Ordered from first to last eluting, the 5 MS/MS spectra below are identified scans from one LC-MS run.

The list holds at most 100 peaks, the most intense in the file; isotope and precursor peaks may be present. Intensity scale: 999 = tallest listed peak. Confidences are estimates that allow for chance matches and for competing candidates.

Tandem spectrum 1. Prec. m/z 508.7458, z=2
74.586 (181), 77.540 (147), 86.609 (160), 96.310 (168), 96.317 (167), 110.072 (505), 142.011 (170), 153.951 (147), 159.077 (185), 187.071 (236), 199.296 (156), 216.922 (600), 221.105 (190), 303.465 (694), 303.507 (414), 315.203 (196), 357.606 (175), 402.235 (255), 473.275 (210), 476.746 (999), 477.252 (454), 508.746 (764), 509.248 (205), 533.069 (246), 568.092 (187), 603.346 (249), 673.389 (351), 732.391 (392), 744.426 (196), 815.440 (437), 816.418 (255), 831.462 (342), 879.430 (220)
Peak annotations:
110.072 imm H
221.105 b2-CH4SO
476.746 p-CH4SO 2+
477.252 p-CH4SO 2+ isotope
508.746 p 2+
509.248 p 2+ isotope
603.346 y5
732.391 y6
879.430 y7
Possible sequences:
* HM[+15.9949]ESELVR [90%]
Precursor mass error: +1.3 ppm
Protein: Cyclin-dependent kinase 1 (Cdk1, P23572)
Protein positions: 99-106

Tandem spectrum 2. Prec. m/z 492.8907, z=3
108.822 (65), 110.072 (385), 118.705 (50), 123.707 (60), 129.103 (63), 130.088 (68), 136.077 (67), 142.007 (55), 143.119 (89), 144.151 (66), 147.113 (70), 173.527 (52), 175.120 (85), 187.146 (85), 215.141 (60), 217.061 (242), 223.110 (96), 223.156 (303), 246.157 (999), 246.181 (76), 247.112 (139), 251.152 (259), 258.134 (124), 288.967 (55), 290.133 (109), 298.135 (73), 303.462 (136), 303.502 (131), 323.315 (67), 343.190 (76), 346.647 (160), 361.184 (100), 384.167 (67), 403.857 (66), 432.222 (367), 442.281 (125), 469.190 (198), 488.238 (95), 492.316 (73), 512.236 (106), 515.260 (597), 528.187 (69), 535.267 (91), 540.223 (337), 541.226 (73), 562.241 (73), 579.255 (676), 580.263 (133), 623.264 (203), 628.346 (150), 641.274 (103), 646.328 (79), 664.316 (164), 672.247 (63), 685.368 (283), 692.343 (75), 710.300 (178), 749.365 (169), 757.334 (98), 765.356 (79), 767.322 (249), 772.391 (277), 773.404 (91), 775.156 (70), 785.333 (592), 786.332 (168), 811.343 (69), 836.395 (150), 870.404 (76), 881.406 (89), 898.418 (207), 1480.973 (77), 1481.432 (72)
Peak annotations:
110.072 imm H
175.120 y1
223.156 a2
246.157 y2
251.152 b2
258.134 y5-CH4SO 2+
290.133 y5 2+
361.184 y3
384.167 b8-H2O 2+
432.222 y4
469.190 b4
515.260 y5-CH4SO
540.223 b5
541.226 b5 isotope
579.255 y5
580.263 y5 isotope
623.264 b6-H2O
628.346 y6-CH4SO
641.274 b6
685.368 y7-CH4SO
692.343 y6
710.300 b7-H2O
749.365 y7
757.334 a8
767.322 b8-H2O
785.333 b8
786.332 b8 isotope
836.395 y8
898.418 b9
Possible sequences:
* HIGC[+58.0055]ATSGLM[+15.9949]ADAR [90%]
Protein: Proteasome subunit alpha type-5 (Prosalpha5, Q95083)
Protein positions: 73-86

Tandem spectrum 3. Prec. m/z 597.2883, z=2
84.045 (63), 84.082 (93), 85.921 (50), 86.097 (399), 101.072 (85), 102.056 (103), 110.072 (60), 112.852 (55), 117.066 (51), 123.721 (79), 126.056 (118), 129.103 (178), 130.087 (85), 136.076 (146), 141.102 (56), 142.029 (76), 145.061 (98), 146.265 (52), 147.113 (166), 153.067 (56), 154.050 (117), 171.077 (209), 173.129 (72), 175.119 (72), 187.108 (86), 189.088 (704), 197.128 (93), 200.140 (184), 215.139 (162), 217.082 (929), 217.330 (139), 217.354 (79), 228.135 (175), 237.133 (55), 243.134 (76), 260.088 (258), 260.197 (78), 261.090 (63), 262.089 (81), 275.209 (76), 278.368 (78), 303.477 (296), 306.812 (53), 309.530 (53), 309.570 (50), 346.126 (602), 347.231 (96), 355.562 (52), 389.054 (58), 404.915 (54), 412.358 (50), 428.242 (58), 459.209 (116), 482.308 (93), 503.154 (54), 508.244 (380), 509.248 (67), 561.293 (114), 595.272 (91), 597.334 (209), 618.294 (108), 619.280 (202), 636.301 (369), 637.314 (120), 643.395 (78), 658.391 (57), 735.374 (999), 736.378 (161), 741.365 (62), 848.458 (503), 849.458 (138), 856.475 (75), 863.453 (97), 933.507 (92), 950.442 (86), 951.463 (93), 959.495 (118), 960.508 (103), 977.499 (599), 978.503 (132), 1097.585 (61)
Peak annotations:
84.045 imm E-H2O
84.082 imm K-NH3
86.097 imm L/I
101.072 imm Q
102.056 imm E
129.103 y1-H2O
130.087 y1-NH3
147.113 y1
189.088 a2
200.140 VQ-CO internal
215.139 EI-CO internal
217.082 b2
228.135 VQ internal
243.134 EI internal
260.197 y2
346.126 b3
347.231 y3
459.209 b4
508.244 y4
509.248 y4 isotope
618.294 y5-H2O
619.280 y5-NH3
636.301 y5
735.374 y6
736.378 y6 isotope
848.458 y7
849.458 y7 isotope
959.495 y8-H2O
977.499 y8
978.503 y8 isotope
Possible sequences:
* SEEIVQC[+58.0055]SIK [90%]
Protein: Ubiquitin-conjugating enzyme E2-22 kDa (Ubc4, P52486)
Protein positions: 19-28

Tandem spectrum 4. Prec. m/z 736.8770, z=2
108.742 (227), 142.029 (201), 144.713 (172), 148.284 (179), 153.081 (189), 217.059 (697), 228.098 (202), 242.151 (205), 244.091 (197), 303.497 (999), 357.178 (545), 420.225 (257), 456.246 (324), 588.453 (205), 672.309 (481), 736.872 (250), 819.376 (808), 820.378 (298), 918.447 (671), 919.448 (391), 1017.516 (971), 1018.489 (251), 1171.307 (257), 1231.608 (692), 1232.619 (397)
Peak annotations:
242.151 b2
244.091 QD internal
357.178 b3
420.225 y4
456.246 b4
672.309 y6
819.376 y7
820.378 y7 isotope
918.447 y8
919.448 y8 isotope
1017.516 y9
1231.608 y11
1232.619 y11 isotope
Possible sequences:
* IQDVVVFHDTSGR [99%]
Precursor mass error: -1.7 ppm
Protein: Thiamine pyrophosphokinase 1 (Dmel\CG14721, Q8T4A5)
Protein positions: 210-222

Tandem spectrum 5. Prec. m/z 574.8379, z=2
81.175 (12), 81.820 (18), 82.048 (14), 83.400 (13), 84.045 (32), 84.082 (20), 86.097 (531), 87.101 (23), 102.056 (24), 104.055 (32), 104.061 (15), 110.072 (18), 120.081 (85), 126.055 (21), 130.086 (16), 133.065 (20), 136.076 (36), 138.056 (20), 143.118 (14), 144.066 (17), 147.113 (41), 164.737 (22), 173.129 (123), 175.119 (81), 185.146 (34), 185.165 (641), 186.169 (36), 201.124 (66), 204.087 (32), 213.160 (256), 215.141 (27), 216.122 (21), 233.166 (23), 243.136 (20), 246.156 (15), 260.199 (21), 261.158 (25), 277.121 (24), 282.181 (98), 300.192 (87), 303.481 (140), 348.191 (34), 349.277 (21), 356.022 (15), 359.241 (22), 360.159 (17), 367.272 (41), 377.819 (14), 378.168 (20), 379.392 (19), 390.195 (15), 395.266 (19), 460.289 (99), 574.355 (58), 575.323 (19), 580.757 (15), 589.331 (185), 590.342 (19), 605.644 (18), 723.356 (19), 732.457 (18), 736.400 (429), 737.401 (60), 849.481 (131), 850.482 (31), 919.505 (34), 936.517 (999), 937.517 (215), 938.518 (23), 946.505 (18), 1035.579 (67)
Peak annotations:
84.045 imm E-H2O
86.097 imm L/I
87.101 imm L/I isotope
102.056 imm E
120.081 imm F
173.129 SL-CO internal
175.119 y1
185.165 a2
186.169 a2 isotope
201.124 SL internal
213.160 b2
215.141 TL internal
233.166 LF-CO internal
246.156 y2
261.158 LF internal
277.121 FE internal
282.181 b3-H2O
300.192 b3
348.191 SLF internal
359.241 y3
378.168 FET internal
395.266 b4-H2O
460.289 y4
589.331 y5
736.400 y6
737.401 y6 isotope
849.481 y7
850.482 y7 isotope
936.517 y8
937.517 y8 isotope
938.518 y8 2nd isotope
1035.579 y9
Possible sequences:
* LVSLFETLAR [99%]
Precursor mass error: +1.0 ppm
Protein: Dymeclin (CG8230, Q7KNA0)
Protein positions: 511-520

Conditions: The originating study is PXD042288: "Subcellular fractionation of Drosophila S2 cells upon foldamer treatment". Taxonomy: Drosophila melanogaster. The study examines how synthetic foldamers that mimic double-stranded DNA affect the chromatin-bound proteome, with a focus on interference with the origin recognition complex. Drosophila cells were grown with 10 µM foldamer or without foldamer for 48 h, then separated into subcellular fractions for proteomic comparison. Cells were separated with a subcellular protein fractionation kit with an adapted MNase step, then digested by iST with SP3. Peptides were run on nanoLC C18 with a 50-min gradient and DDA on a Q Exactive HF or Orbitrap Exploris 480. Conditions of this sample: material: cultured cells; medium: Schneider's Drosophila medium; time: 48 h. Digestion of the proteins employed trypsin. Fragmentation was carried out by HCD, with Q Exactive HF as the instrument.